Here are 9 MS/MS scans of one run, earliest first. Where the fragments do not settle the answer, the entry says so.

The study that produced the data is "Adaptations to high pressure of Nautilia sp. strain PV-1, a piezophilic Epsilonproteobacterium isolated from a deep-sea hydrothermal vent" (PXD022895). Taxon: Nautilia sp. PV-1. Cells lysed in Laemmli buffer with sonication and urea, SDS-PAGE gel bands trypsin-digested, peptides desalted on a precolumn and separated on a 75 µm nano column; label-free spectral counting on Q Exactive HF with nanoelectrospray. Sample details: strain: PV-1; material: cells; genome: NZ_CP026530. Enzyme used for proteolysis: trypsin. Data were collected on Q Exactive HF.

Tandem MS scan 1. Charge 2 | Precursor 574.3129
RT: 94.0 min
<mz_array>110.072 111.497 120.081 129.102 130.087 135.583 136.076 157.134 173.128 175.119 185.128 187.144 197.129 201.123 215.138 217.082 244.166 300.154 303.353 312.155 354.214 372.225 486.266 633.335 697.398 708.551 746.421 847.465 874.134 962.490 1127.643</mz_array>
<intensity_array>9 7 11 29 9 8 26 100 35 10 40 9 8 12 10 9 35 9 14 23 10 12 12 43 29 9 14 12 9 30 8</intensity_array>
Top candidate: LADTIKGM(+15.99)GPK isolated at M+1, 0.99
Formula: C49H87N13O16S; Order not shown by the fragments: L1-A2, K6-G9, P10-K11
Peak assignments: y1-H2O = 129.102; y1-NH3 = 130.087; a2 = 157.134; b2 = 185.128; int TI-CO = 187.144; int TI-H2O = 197.129; int TI = 215.138; int DT = 217.082; y2 = 244.166; b3 = 300.154; y6 = 633.335; y7 = 746.421; y8 = 847.465; y9 = 962.490

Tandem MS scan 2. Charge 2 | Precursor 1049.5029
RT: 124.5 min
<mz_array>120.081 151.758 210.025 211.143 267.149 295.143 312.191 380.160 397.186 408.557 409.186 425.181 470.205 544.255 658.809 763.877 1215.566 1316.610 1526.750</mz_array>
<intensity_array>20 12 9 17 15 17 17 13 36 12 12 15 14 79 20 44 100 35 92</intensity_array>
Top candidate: FFGGYPITPSSE(+14.02)VAHEMSK, 0.20; FFGGYPITPSSEVAHE(+14.02)MSK, 0.20; other, 0.60
Same sequence; the site is what is uncertain.
Peak assignments for the leading candidate: imm. F = 120.081; int PI = 211.143; a2 = 267.149; b2 = 295.143; int PIT = 312.191; b4 = 409.186; int FGGY = 425.181; y12++ = 658.809; y14++ = 763.877; y11 = 1215.566; y12 = 1316.610; y14 = 1526.750

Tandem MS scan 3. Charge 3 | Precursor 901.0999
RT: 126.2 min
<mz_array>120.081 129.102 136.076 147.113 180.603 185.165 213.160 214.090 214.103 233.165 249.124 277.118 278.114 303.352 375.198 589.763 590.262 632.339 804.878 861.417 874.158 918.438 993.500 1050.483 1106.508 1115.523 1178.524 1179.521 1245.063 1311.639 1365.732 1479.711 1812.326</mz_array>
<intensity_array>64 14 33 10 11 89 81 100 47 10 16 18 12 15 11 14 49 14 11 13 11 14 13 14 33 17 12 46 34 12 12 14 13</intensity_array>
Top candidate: VLFENDFNIETQQEFVDKENNK isolated at M+1, 0.90
Formula: C119H178N30O42; Order not shown by the fragments: V1-L2, F3-E4, N5-F7, T11-E14, F15-D17, K18-E19
Peak assignments: imm. F = 120.081; y1-H2O = 129.102; y1 = 147.113; a2 = 185.165; b2 = 213.160; int FE-CO = 249.124; int FE = 277.118; y3 = 375.198; y5 = 632.339; y13++ = 804.878; y14++ = 861.417; y15++ = 918.438; y8 = 993.500; y18++ = 1106.508; y12 = 1479.711

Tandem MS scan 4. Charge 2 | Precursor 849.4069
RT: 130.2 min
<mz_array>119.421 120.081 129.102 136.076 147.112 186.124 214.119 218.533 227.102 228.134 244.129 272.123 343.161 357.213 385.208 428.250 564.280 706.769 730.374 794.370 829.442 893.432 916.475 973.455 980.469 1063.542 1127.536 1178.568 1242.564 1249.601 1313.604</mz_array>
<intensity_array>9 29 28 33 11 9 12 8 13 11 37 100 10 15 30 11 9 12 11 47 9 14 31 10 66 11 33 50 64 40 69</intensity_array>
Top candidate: N(+0.98)GVIADFSVTEEM(+15.99)IR, 0.90
Formula: C72H116N18O27S; Order not shown by the fragments: N1-V3, T10-E11, E12-R15
Peak assignments: imm. F = 120.081; a3 = 244.129; b3 = 272.123; a4 = 357.213; b4 = 385.208; y4 = 564.280; y6-CH4SO = 730.374; y6 = 794.370; y7-CH4SO = 829.442; y7 = 893.432; y8-CH4SO = 916.475; y8 = 980.469; y9-CH4SO = 1063.542; y9 = 1127.536; y10-CH4SO = 1178.568; y10 = 1242.564; y11-CH4SO = 1249.601; y11 = 1313.604

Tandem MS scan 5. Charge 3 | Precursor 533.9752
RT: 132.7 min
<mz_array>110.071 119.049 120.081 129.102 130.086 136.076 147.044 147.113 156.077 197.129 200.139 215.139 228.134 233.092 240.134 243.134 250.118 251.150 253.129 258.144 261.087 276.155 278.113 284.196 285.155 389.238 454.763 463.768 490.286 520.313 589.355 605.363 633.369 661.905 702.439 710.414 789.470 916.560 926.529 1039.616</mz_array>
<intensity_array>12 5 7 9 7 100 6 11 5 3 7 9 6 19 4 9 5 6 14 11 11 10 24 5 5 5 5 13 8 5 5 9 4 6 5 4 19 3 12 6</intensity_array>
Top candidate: not identified

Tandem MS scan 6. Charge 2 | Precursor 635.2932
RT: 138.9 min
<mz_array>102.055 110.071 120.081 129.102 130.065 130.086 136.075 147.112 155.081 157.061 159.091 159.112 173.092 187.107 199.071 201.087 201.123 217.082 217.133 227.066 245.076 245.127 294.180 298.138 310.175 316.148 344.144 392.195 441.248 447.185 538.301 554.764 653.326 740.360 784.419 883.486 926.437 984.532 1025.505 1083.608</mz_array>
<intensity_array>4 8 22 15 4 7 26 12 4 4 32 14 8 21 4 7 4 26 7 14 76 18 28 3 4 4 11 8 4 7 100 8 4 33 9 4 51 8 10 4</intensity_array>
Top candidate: (+42.01)-SDVWSDPFFK, 0.85; other, 0.15
Formula: C61H80N12O18; Order not shown by the fragments: S1-D2
Peak assignments: a1 = 102.055; imm. F = 120.081; y1-H2O = 129.102; y1-NH3 = 130.086; y1 = 147.112; imm. W = 159.091; a2 = 217.082; int PF-CO = 217.133; b2-H2O = 227.066; b2 = 245.076; int PF = 245.127; y2 = 294.180; a3 = 316.148; b3 = 344.144; int PFF = 392.195; y3 = 441.248; int SDPF = 447.185; y4 = 538.301; y5 = 653.326; y6 = 740.360; y7 = 926.437; y8 = 1025.505

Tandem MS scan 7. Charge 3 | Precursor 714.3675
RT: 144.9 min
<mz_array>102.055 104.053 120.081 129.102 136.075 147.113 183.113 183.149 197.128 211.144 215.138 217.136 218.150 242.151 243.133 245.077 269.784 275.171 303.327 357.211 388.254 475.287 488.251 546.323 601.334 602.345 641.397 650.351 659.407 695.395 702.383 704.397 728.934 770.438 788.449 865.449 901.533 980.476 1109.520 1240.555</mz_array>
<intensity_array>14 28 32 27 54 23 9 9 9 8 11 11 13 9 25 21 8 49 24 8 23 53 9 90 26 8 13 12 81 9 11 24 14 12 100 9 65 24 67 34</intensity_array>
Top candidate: unassigned

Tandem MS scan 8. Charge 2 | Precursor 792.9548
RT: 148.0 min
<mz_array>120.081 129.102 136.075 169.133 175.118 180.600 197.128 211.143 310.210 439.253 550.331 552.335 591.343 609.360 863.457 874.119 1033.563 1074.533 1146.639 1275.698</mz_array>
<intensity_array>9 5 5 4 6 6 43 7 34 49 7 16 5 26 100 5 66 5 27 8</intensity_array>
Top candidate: (+26.02)-LGIELGLPSELVYR, 0.90
Order not shown by the fragments: L1-G2, P8-E10, L11-Y13
Peak assignments: imm. Y = 136.075; a2 = 169.133; y1 = 175.118; b2 = 197.128; int LP = 211.143; b3 = 310.210; b4 = 439.253; y4 = 550.331; b5 = 552.335; b6-H2O = 591.343; b6 = 609.360; y7 = 863.457; y9 = 1033.563; y10 = 1146.639; y11 = 1275.698

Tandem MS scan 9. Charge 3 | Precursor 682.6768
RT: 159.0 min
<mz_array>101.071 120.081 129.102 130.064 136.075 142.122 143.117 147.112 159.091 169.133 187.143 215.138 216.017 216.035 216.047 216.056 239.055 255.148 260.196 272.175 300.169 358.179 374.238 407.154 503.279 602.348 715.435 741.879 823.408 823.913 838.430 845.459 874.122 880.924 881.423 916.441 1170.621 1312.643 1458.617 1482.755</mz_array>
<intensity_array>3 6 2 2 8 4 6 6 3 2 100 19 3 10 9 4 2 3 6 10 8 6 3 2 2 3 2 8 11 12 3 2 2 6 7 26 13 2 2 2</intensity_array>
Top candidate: TIADYGLEAFNNLVENLK with a sodium ion in place of a proton (+21.982 Da) (unlocalised), 0.90
Peak assignments: imm. F = 120.081; y1-H2O = 129.102; imm. Y = 136.075; y1 = 147.112; a2 = 187.143; b2 = 215.138; y2 = 260.196; y3 = 374.238; int ADYG = 407.154; y4 = 503.279; y5 = 602.348; y6 = 715.435; y13++ = 741.879; y14++ = 823.408; y14++ 13C = 823.913; y15++ = 880.924; y15++ 13C = 881.423; y16++ = 916.441; y11 = 1312.643; y13 = 1482.755